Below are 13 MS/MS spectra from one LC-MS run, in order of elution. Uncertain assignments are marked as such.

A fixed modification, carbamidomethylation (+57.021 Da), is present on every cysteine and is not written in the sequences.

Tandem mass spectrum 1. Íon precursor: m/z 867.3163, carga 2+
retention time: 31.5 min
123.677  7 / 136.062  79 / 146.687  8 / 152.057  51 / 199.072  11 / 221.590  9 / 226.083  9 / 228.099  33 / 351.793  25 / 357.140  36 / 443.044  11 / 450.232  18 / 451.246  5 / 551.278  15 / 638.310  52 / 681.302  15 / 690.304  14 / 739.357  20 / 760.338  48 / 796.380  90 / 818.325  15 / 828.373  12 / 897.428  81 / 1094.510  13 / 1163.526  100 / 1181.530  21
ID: TGS(+79.97)ESS(+79.97)QTGTSTTSSR
Probability correct: 0.65
Not ruled out: T(+79.97)GSESS(+79.97)QTGTSTTSSR (confidence 0.25)
Source protein: Eukaryotic translation initiation factor 4B (EIF4B, P23588)
Ion assignments (first sequence):
123.677  7 = ? / 136.062  79 = ? / 146.687  8 = ? / 152.057  51 = ? / 199.072  11 = ? / 221.590  9 = ? / 226.083  9 = ? / 228.099  33 = b3-H3PO4+ / 351.793  25 = ? / 357.140  36 = b4-H3PO4+ / 443.044  11 = ? / 450.232  18 = y4+ / 451.246  5 = ? / 551.278  15 = y5+ / 638.310  52 = y6+ / 681.302  15 = ? / 690.304  14 = ? / 739.357  20 = y7+ / 760.338  48 = ? / 796.380  90 = y8+ / 818.325  15 = parent-H3PO4++ / 828.373  12 = ? / 897.428  81 = y9+ / 1094.510  13 = y11-H3PO4+ / 1163.526  100 = ? / 1181.530  21 = y12-H3PO4+

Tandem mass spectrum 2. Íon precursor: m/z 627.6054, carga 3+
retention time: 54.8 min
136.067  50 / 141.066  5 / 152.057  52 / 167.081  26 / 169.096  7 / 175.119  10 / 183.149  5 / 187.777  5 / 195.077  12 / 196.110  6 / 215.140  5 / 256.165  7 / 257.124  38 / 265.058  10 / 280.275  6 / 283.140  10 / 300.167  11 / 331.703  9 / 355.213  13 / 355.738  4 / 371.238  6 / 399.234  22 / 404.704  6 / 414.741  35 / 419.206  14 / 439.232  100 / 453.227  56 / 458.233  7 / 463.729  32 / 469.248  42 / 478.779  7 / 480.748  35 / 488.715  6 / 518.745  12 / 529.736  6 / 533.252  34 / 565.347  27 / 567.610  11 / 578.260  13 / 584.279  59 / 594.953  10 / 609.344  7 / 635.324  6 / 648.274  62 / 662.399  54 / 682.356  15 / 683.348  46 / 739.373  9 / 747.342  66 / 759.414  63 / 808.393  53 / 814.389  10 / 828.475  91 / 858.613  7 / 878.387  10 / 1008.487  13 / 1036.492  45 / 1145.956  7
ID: IERPGEGS(+79.97)PMVDNPM(+15.99)R
Probability correct: 0.99
PTMs: phosphorylation on S8 and oxidation on M15 | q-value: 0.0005 | Source protein: E3 ubiquitin-protein ligase UHRF1 (UHRF1, Q96T88)
Ion assignments:
136.067  50 = ? / 141.066  5 = ? / 152.057  52 = ? / 167.081  26 = ? / 169.096  7 = ? / 175.119  10 = y1+ / 183.149  5 = ? / 187.777  5 = ? / 195.077  12 = ? / 196.110  6 = ? / 215.140  5 = a2+ / 256.165  7 = ? / 257.124  38 = ? / 265.058  10 = ? / 280.275  6 = ? / 283.140  10 = ? / 300.167  11 = ? / 331.703  9 = ? / 355.213  13 = ? / 355.738  4 = ? / 371.238  6 = a3+ / 399.234  22 = b3+ / 404.704  6 = b8-H3PO4++ / 414.741  35 = ? / 419.206  14 = y3+ / 439.232  100 = ? / 453.227  56 = b9-H3PO4++ / 458.233  7 = ? / 463.729  32 = ? / 469.248  42 = y4-CH4SO+ / 478.779  7 = ? / 480.748  35 = ? / 488.715  6 = ? / 518.745  12 = b10-H3PO4++ / 529.736  6 = ? / 533.252  34 = y4+ / 565.347  27 = ? / 567.610  11 = ? / 578.260  13 = ? / 584.279  59 = y5-CH4SO+ / 594.953  10 = parent-H3PO4+++ / 609.344  7 = ? / 635.324  6 = ? / 648.274  62 = y5+ / 662.399  54 = ? / 682.356  15 = b6+ / 683.348  46 = y6-CH4SO+ / 739.373  9 = b7+ / 747.342  66 = y6+ / 759.414  63 = ? / 808.393  53 = b8-H3PO4+ / 814.389  10 = y7-CH4SO+ / 828.475  91 = ? / 858.613  7 = ? / 878.387  10 = y7+ / 1008.487  13 = ? / 1036.492  45 = b10-H3PO4+ / 1145.956  7 = ?

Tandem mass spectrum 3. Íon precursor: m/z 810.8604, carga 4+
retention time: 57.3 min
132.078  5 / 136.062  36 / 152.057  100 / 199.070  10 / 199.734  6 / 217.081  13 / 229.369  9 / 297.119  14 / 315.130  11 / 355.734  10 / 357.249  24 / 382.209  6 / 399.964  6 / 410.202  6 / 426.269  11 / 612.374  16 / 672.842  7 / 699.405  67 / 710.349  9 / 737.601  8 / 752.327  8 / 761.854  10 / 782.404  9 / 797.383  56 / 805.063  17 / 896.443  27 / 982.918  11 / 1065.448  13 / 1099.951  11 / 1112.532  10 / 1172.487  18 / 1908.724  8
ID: EANLQQNEEKNHSDSSTSESEVSSVS(+79.97)PLK
Probability correct: 0.85
Not ruled out: EANLQQNEEKNHSDSSTSESEVSS(+79.97)VSPLK (confidence 0.05)
PTMs: phosphorylation on S26 | Source protein: Serine/threonine-protein phosphatase 4 regulatory subunit 2 (PPP4R2, Q9NY27)
Ion assignments (first sequence):
132.078  5 = ? / 136.062  36 = ? / 152.057  100 = ? / 199.070  10 = internal-SE-H2O / 199.734  6 = ? / 217.081  13 = internal-SE / 229.369  9 = ? / 297.119  14 = b3-H2O+ / 315.130  11 = b3+ / 355.734  10 = ? / 357.249  24 = y3+ / 382.209  6 = ? / 399.964  6 = ? / 410.202  6 = b4-H2O+ / 426.269  11 = y4-H3PO4+ / 612.374  16 = y6-H3PO4+ / 672.842  7 = ? / 699.405  67 = y7-H3PO4+ / 710.349  9 = y6+ / 737.601  8 = ? / 752.327  8 = ? / 761.854  10 = b13++ / 782.404  9 = ? / 797.383  56 = y7+ / 805.063  17 = ? / 896.443  27 = y8+ / 982.918  11 = ? / 1065.448  13 = ? / 1099.951  11 = b20-NH3++ / 1112.532  10 = y10+ / 1172.487  18 = ? / 1908.724  8 = ?

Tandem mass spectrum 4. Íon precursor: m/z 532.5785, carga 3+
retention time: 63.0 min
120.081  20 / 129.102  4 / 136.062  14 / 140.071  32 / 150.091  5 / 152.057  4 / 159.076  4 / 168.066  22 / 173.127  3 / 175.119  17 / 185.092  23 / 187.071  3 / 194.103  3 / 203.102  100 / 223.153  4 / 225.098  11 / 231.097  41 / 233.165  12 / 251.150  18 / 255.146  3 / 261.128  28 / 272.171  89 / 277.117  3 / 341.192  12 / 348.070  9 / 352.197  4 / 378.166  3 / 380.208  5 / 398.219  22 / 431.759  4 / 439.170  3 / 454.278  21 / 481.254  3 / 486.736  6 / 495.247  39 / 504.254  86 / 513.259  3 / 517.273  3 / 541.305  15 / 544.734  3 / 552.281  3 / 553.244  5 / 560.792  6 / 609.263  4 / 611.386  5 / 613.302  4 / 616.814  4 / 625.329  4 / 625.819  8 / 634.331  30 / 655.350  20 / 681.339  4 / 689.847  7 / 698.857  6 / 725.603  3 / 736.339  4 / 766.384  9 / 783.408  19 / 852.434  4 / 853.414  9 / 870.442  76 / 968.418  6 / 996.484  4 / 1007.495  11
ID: TEFLHSQNSLS(+79.97)PR
Probability correct: 0.99
PTMs: phosphorylation on S11 | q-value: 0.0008 | Source protein: Signal-induced proliferation-associated protein 1 (SIPA1, Q96FS4)
Ion assignments:
120.081  20 = imm F / 129.102  4 = ? / 136.062  14 = ? / 140.071  32 = ? / 150.091  5 = ? / 152.057  4 = ? / 159.076  4 = ? / 168.066  22 = ? / 173.127  3 = ? / 175.119  17 = y1+ / 185.092  23 = ? / 187.071  3 = ? / 194.103  3 = ? / 203.102  100 = a2+ / 223.153  4 = internal-LH-CO / 225.098  11 = internal-HS / 231.097  41 = b2+ / 233.165  12 = ? / 251.150  18 = internal-LH / 255.146  3 = y2-NH3+ / 261.128  28 = ? / 272.171  89 = y2+ / 277.117  3 = internal-EF / 341.192  12 = y3-H3PO4+ / 348.070  9 = ? / 352.197  4 = ? / 378.166  3 = b3+ / 380.208  5 = ? / 398.219  22 = internal-FLH / 431.759  4 = ? / 439.170  3 = y3+ / 454.278  21 = y4-H3PO4+ / 481.254  3 = ? / 486.736  6 = ? / 495.247  39 = ? / 504.254  86 = y9-H3PO4++ / 513.259  3 = ? / 517.273  3 = ? / 541.305  15 = y5-H3PO4+ / 544.734  3 = y9-NH3++ / 552.281  3 = ? / 553.244  5 = y9++ / 560.792  6 = y10-H3PO4++ / 609.263  4 = ? / 611.386  5 = ? / 613.302  4 = ? / 616.814  4 = ? / 625.329  4 = ? / 625.819  8 = ? / 634.331  30 = y11-H3PO4++ / 655.350  20 = y6-H3PO4+ / 681.339  4 = ? / 689.847  7 = ? / 698.857  6 = y12-H3PO4++ / 725.603  3 = ? / 736.339  4 = ? / 766.384  9 = ? / 783.408  19 = y7-H3PO4+ / 852.434  4 = ? / 853.414  9 = ? / 870.442  76 = y8-H3PO4+ / 968.418  6 = y8+ / 996.484  4 = ? / 1007.495  11 = y9-H3PO4+

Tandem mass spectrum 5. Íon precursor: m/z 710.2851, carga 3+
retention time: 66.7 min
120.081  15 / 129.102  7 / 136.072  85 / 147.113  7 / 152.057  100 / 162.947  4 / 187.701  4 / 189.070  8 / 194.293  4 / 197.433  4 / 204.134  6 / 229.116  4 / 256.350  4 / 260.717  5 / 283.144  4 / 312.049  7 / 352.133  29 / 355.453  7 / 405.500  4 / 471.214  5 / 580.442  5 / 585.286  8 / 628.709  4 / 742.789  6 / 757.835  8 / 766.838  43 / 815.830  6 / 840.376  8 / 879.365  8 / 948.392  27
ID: MGYFPTEEKS(+79.97)ETDENSGK
Probability correct: 0.45
Not ruled out: MGYFPTEEKSETDENS(+79.97)GK (confidence 0.20); MGYFPTEEKSET(+79.97)DENSGK (confidence 0.15)
Source protein: Claspin (CLSPN, Q9HAW4)
Ion assignments (first sequence):
120.081  15 = imm F / 129.102  7 = y1-H2O+ / 136.072  85 = ? / 147.113  7 = y1+ / 152.057  100 = ? / 162.947  4 = ? / 187.701  4 = ? / 189.070  8 = b2+ / 194.293  4 = ? / 197.433  4 = ? / 204.134  6 = y2+ / 229.116  4 = ? / 256.350  4 = ? / 260.717  5 = ? / 283.144  4 = ? / 312.049  7 = ? / 352.133  29 = b3+ / 355.453  7 = ? / 405.500  4 = ? / 471.214  5 = ? / 580.442  5 = ? / 585.286  8 = internal-PTEEK / 628.709  4 = ? / 742.789  6 = ? / 757.835  8 = ? / 766.838  43 = y14-H3PO4++ / 815.830  6 = y14++ / 840.376  8 = y15-H3PO4++ / 879.365  8 = y8+ / 948.392  27 = y9-H3PO4+

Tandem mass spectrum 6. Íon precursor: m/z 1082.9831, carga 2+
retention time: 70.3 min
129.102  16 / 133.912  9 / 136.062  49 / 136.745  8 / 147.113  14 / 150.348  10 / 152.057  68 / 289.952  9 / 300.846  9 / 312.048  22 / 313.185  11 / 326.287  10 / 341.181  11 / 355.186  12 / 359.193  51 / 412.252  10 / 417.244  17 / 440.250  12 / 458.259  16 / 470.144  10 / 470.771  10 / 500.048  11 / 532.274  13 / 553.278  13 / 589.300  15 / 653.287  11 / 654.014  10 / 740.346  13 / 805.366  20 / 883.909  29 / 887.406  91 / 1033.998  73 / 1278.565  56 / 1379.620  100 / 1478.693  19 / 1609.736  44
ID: STIGVMVTAS(+79.97)HNPEEDNGVK
Probability correct: 0.75
Not ruled out: STIGVMVT(+79.97)ASHNPEEDNGVK (confidence 0.15)
Source protein: Phosphoacetylglucosamine mutase (PGM3, O95394)
Ion assignments (first sequence):
129.102  16 = y1-H2O+ / 133.912  9 = ? / 136.062  49 = ? / 136.745  8 = ? / 147.113  14 = y1+ / 150.348  10 = ? / 152.057  68 = ? / 289.952  9 = ? / 300.846  9 = ? / 312.048  22 = ? / 313.185  11 = ? / 326.287  10 = ? / 341.181  11 = b4-H2O+ / 355.186  12 = ? / 359.193  51 = b4+ / 412.252  10 = ? / 417.244  17 = y4+ / 440.250  12 = b5-H2O+ / 458.259  16 = b5+ / 470.144  10 = ? / 470.771  10 = ? / 500.048  11 = ? / 532.274  13 = y5+ / 553.278  13 = ? / 589.300  15 = b6+ / 653.287  11 = ? / 654.014  10 = ? / 740.346  13 = ? / 805.366  20 = y15-H3PO4++ / 883.909  29 = ? / 887.406  91 = y8+ / 1033.998  73 = parent-H3PO4++ / 1278.565  56 = b12+ / 1379.620  100 = y13-H3PO4+ / 1478.693  19 = y14-H3PO4+ / 1609.736  44 = y15-H3PO4+

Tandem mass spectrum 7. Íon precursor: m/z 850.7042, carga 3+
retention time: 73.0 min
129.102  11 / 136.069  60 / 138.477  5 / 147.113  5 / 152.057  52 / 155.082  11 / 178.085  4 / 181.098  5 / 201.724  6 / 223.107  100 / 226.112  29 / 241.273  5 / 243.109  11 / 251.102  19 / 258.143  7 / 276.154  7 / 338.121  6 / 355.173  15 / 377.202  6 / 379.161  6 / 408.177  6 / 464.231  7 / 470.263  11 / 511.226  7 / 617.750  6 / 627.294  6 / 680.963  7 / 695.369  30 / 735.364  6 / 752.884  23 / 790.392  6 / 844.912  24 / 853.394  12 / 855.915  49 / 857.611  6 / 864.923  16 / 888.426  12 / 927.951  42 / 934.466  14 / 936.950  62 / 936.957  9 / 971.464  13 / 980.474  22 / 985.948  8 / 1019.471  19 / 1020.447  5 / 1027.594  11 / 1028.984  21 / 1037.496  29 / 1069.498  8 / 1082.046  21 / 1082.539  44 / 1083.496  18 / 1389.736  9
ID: SYQNSPSS(+79.97)DDGIRPLPEYSTEK
Probability correct: 0.85
Not ruled out: SYQNSPS(+79.97)SDDGIRPLPEYSTEK (confidence 0.10)
PTMs: phosphorylation on S8 | Source protein: Mediator of RNA polymerase II transcription subunit 1 (MED1, Q15648)
Ion assignments (first sequence):
129.102  11 = y1-H2O+ / 136.069  60 = ? / 138.477  5 = ? / 147.113  5 = y1+ / 152.057  52 = ? / 155.082  11 = ? / 178.085  4 = ? / 181.098  5 = ? / 201.724  6 = ? / 223.107  100 = a2+ / 226.112  29 = ? / 241.273  5 = ? / 243.109  11 = internal-QN / 251.102  19 = b2+ / 258.143  7 = y2-H2O+ / 276.154  7 = y2+ / 338.121  6 = ? / 355.173  15 = ? / 377.202  6 = y3+ / 379.161  6 = b3+ / 408.177  6 = ? / 464.231  7 = y4+ / 470.263  11 = ? / 511.226  7 = ? / 617.750  6 = ? / 627.294  6 = y5+ / 680.963  7 = ? / 695.369  30 = y12++ / 735.364  6 = ? / 752.884  23 = y13++ / 790.392  6 = ? / 844.912  24 = y15-H3PO4++ / 853.394  12 = y7+ / 855.915  49 = ? / 857.611  6 = ? / 864.923  16 = ? / 888.426  12 = y16-H3PO4++ / 927.951  42 = ? / 934.466  14 = ? / 936.950  62 = y17-H3PO4++ / 936.957  9 = ? / 971.464  13 = ? / 980.474  22 = y18-H3PO4++ / 985.948  8 = y17++ / 1019.471  19 = ? / 1020.447  5 = y18-H2O++ / 1027.594  11 = ? / 1028.984  21 = ? / 1037.496  29 = y19-H3PO4++ / 1069.498  8 = ? / 1082.046  21 = ? / 1082.539  44 = ? / 1083.496  18 = ? / 1389.736  9 = y12+

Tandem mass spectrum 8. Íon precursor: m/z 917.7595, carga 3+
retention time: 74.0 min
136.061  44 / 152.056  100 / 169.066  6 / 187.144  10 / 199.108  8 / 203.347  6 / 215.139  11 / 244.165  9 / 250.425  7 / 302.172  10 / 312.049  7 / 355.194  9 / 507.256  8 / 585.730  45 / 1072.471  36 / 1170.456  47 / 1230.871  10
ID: TLSPTPASATAPTSQGIPTSDEEST(+79.97)PK
Probability correct: 0.30
Not ruled out: TLSPTPASATAPTSQGIPTSDEES(+79.97)TPK (confidence 0.15); TLSPTPASATAPTSQGIPTS(+79.97)DEESTPK (confidence 0.05)
Ion assignments (first sequence):
136.061  44 = ? / 152.056  100 = ? / 169.066  6 = ? / 187.144  10 = a2+ / 199.108  8 = internal-PT / 203.347  6 = ? / 215.139  11 = b2+ / 244.165  9 = y2+ / 250.425  7 = ? / 302.172  10 = b3+ / 312.049  7 = ? / 355.194  9 = ? / 507.256  8 = ? / 585.730  45 = y10++ / 1072.471  36 = y10-H3PO4+ / 1170.456  47 = y10+ / 1230.871  10 = ?

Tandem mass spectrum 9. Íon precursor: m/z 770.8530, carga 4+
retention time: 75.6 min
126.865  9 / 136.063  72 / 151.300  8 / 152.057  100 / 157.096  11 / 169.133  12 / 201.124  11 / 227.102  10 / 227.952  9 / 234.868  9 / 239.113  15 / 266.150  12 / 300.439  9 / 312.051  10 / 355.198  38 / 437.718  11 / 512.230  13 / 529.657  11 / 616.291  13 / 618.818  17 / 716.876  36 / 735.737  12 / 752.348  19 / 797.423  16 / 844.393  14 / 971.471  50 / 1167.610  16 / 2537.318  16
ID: SLGYHGSSYSPEGVEPVS(+79.97)PVSSPSLTHDK
Probability correct: 0.60
Ion assignments:
126.865  9 = ? / 136.063  72 = ? / 151.300  8 = ? / 152.057  100 = ? / 157.096  11 = ? / 169.133  12 = ? / 201.124  11 = b2+ / 227.102  10 = ? / 227.952  9 = ? / 234.868  9 = ? / 239.113  15 = ? / 266.150  12 = ? / 300.439  9 = ? / 312.051  10 = ? / 355.198  38 = ? / 437.718  11 = ? / 512.230  13 = ? / 529.657  11 = ? / 616.291  13 = ? / 618.818  17 = y12-H3PO4++ / 716.876  36 = y14-H3PO4++ / 735.737  12 = ? / 752.348  19 = ? / 797.423  16 = y7+ / 844.393  14 = ? / 971.471  50 = y9+ / 1167.610  16 = y11+ / 2537.318  16 = ?

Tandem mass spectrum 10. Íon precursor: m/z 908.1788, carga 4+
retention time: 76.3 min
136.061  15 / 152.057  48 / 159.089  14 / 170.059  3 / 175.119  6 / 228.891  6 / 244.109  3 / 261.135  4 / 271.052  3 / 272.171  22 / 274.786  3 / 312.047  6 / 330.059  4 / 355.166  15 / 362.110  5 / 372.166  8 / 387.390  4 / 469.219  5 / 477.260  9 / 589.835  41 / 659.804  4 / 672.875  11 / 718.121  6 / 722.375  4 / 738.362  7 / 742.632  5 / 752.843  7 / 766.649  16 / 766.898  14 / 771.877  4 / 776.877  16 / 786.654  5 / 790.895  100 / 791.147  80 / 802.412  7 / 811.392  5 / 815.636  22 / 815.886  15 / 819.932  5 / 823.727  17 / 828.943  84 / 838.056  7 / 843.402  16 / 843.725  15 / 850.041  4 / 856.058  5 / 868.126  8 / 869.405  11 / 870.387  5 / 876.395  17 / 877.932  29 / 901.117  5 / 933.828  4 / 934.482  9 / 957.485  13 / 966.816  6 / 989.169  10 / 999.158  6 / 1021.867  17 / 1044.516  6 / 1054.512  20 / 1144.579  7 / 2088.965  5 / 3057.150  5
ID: WGQPPS(+79.97)PTPVPRPPDADPNTPS(+79.97)PKPLEGRPER
Probability correct: 0.55
Not ruled out: WGQPPSPT(+79.97)PVPRPPDADPNTPS(+79.97)PKPLEGRPER (confidence 0.30)
Source protein: Chromodomain-helicase-DNA-binding protein 4 (CHD4, Q14839)
Ion assignments (first sequence):
136.061  15 = ? / 152.057  48 = ? / 159.089  14 = imm W / 170.059  3 = ? / 175.119  6 = y1+ / 228.891  6 = ? / 244.109  3 = b2+ / 261.135  4 = ? / 271.052  3 = ? / 272.171  22 = ? / 274.786  3 = ? / 312.047  6 = ? / 330.059  4 = ? / 355.166  15 = ? / 362.110  5 = internal-PPS(+79.97) / 372.166  8 = b3+ / 387.390  4 = ? / 469.219  5 = b4+ / 477.260  9 = y8++ / 589.835  41 = y10++ / 659.804  4 = ? / 672.875  11 = y12-H3PO4++ / 718.121  6 = ? / 722.375  4 = ? / 738.362  7 = ? / 742.632  5 = ? / 752.843  7 = ? / 766.649  16 = ? / 766.898  14 = ? / 771.877  4 = ? / 776.877  16 = ? / 786.654  5 = ? / 790.895  100 = ? / 791.147  80 = ? / 802.412  7 = ? / 811.392  5 = ? / 815.636  22 = ? / 815.886  15 = ? / 819.932  5 = ? / 823.727  17 = ? / 828.943  84 = y15-H3PO4++ / 838.056  7 = ? / 843.402  16 = ? / 843.725  15 = ? / 850.041  4 = ? / 856.058  5 = ? / 868.126  8 = ? / 869.405  11 = ? / 870.387  5 = ? / 876.395  17 = ? / 877.932  29 = y15++ / 901.117  5 = ? / 933.828  4 = ? / 934.482  9 = ? / 957.485  13 = ? / 966.816  6 = ? / 989.169  10 = ? / 999.158  6 = ? / 1021.867  17 = ? / 1044.516  6 = ? / 1054.512  20 = ? / 1144.579  7 = ? / 2088.965  5 = ? / 3057.150  5 = ?

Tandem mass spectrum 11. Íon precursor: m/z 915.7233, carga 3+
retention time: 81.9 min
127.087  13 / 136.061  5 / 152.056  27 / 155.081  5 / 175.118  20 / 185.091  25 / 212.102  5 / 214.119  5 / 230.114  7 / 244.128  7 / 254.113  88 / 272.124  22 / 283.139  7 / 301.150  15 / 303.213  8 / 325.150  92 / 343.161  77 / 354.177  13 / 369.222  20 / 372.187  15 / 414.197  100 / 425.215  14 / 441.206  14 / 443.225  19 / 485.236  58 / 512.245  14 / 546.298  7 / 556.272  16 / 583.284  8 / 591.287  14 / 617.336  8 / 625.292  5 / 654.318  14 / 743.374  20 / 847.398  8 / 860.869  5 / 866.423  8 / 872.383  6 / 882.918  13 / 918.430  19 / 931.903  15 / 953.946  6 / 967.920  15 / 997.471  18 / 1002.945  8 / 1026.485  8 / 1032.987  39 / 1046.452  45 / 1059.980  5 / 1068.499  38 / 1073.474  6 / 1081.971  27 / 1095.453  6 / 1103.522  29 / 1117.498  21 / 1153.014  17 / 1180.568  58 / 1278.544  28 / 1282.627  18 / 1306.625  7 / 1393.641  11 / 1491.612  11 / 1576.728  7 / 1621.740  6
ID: (+42.01)-AASAAAASAAAASAASGS(+79.97)PGPGEGS(+79.97)AGGEKR
Probability correct: 0.80
Not ruled out: (+42.01)-AASAAAASAAAASAAS(+79.97)GSPGPGEGS(+79.97)AGGEKR (confidence 0.15)
Source protein: Transcription intermediary factor 1-beta (TRIM28, Q13263)
Ion assignments (first sequence):
127.087  13 = internal-PG-CO / 136.061  5 = ? / 152.056  27 = ? / 155.081  5 = internal-PG / 175.118  20 = y1+ / 185.091  25 = b2+ / 212.102  5 = internal-GPG / 214.119  5 = internal-AAA / 230.114  7 = internal-ASA / 244.128  7 = a3+ / 254.113  88 = b3-H2O+ / 272.124  22 = b3+ / 283.139  7 = ? / 301.150  15 = internal-ASAA / 303.213  8 = y2+ / 325.150  92 = b4-H2O+ / 343.161  77 = b4+ / 354.177  13 = ? / 369.222  20 = ? / 372.187  15 = internal-GGEK / 414.197  100 = b5+ / 425.215  14 = ? / 441.206  14 = ? / 443.225  19 = ? / 485.236  58 = b6+ / 512.245  14 = ? / 546.298  7 = y5+ / 556.272  16 = b7+ / 583.284  8 = ? / 591.287  14 = ? / 617.336  8 = y6+ / 625.292  5 = b8-H2O+ / 654.318  14 = ? / 743.374  20 = y8-H3PO4+ / 847.398  8 = ? / 860.869  5 = y19-H3PO4++ / 866.423  8 = ? / 872.383  6 = ? / 882.918  13 = ? / 918.430  19 = ? / 931.903  15 = y21-H3PO4++ / 953.946  6 = ? / 967.920  15 = ? / 997.471  18 = ? / 1002.945  8 = y23-H3PO4++ / 1026.485  8 = y11-H3PO4+ / 1032.987  39 = ? / 1046.452  45 = y24-H3PO4++ / 1059.980  5 = ? / 1068.499  38 = ? / 1073.474  6 = ? / 1081.971  27 = y25-H3PO4++ / 1095.453  6 = y24++ / 1103.522  29 = ? / 1117.498  21 = y26-H3PO4++ / 1153.014  17 = y27-H3PO4++ / 1180.568  58 = y13-H3PO4+ / 1278.544  28 = y13+ / 1282.627  18 = ? / 1306.625  7 = ? / 1393.641  11 = ? / 1491.612  11 = y16-H3PO4+ / 1576.728  7 = ? / 1621.740  6 = ?

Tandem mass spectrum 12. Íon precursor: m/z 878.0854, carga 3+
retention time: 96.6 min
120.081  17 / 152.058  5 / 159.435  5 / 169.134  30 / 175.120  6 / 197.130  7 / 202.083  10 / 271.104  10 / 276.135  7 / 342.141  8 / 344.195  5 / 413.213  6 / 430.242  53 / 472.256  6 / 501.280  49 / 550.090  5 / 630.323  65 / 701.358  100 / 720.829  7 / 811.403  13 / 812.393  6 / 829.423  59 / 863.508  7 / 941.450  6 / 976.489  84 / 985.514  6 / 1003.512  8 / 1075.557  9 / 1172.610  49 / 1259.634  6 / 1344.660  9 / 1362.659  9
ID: SNS(+79.97)APLIHGLSDTSPVFQAEAPSAR
Probability correct: 0.50
Not ruled out: SNSAPLIHGLSDTS(+79.97)PVFQAEAPSAR (confidence 0.20); SNSAPLIHGLS(+79.97)DTSPVFQAEAPSAR (confidence 0.15); S(+79.97)NSAPLIHGLSDTSPVFQAEAPSAR (confidence 0.10)
Source protein: PPP2R1A-PPP2R2A-interacting phosphatase regulator 1 (PABIR1, Q96E09)
Ion assignments (first sequence):
120.081  17 = imm F / 152.058  5 = ? / 159.435  5 = ? / 169.134  30 = internal-PV-CO / 175.120  6 = y1+ / 197.130  7 = internal-PV / 202.083  10 = b2+ / 271.104  10 = b3-H3PO4+ / 276.135  7 = internal-FQ / 342.141  8 = b4-H3PO4+ / 344.195  5 = internal-PVF / 413.213  6 = y4-NH3+ / 430.242  53 = y4+ / 472.256  6 = internal-PVFQ / 501.280  49 = y5+ / 550.090  5 = ? / 630.323  65 = y6+ / 701.358  100 = y7+ / 720.829  7 = ? / 811.403  13 = y8-H2O+ / 812.393  6 = y8-NH3+ / 829.423  59 = y8+ / 863.508  7 = ? / 941.450  6 = ? / 976.489  84 = y9+ / 985.514  6 = ? / 1003.512  8 = ? / 1075.557  9 = y10+ / 1172.610  49 = y11+ / 1259.634  6 = y12+ / 1344.660  9 = ? / 1362.659  9 = b14-H3PO4+

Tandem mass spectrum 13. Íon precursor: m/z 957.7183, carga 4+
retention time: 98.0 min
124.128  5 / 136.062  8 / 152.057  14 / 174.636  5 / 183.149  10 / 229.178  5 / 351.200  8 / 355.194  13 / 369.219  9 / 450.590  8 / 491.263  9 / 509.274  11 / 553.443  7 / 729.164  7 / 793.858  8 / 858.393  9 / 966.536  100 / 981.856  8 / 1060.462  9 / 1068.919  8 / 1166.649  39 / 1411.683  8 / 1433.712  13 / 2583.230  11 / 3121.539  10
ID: GT(+79.97)PLGTPATSPPPAPLCHSDDYVHISLPQATVTPPR
Probability correct: 0.20
Not ruled out: GTPLGTPATS(+79.97)PPPAPLCHSDDYVHISLPQATVTPPR (confidence 0.15); GTPLGT(+79.97)PATSPPPAPLCHSDDYVHISLPQATVTPPR (confidence 0.10); GTPLGTPATSPPPAPLCHSDDY(+79.97)VHISLPQATVTPPR (confidence 0.10)
Ion assignments (first sequence):
124.128  5 = ? / 136.062  8 = ? / 152.057  14 = ? / 174.636  5 = ? / 183.149  10 = ? / 229.178  5 = ? / 351.200  8 = b4-H3PO4+ / 355.194  13 = ? / 369.219  9 = y3+ / 450.590  8 = ? / 491.263  9 = ? / 509.274  11 = b6-H3PO4+ / 553.443  7 = ? / 729.164  7 = ? / 793.858  8 = ? / 858.393  9 = b9-H2O+ / 966.536  100 = y9+ / 981.856  8 = ? / 1060.462  9 = b11+ / 1068.919  8 = ? / 1166.649  39 = y11+ / 1411.683  8 = ? / 1433.712  13 = ? / 2583.230  11 = ? / 3121.539  10 = ?

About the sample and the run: Species: Homo sapiens. The study asks how bone marrow adipocytes change the signalling of acute lymphoblastic leukaemia cells. Nalm-6 cells were co-cultured with 3T3-L1 adipocytes or pre-adipocytes for 24 or 72 h, then profiled by label-free phosphoproteomics. There were two biological replicates per condition, each injected twice. Conditions of this sample: strain: Nalm-6; material: leukaemia cells isolated from co-culture; health: acute lymphoblastic leukaemia; medium: RPMI 1640 with 10% FBS; extract: phosphopeptides (TiO2 enrichment). Proteolysis was carried out with trypsin. Acquired on Q Exactive.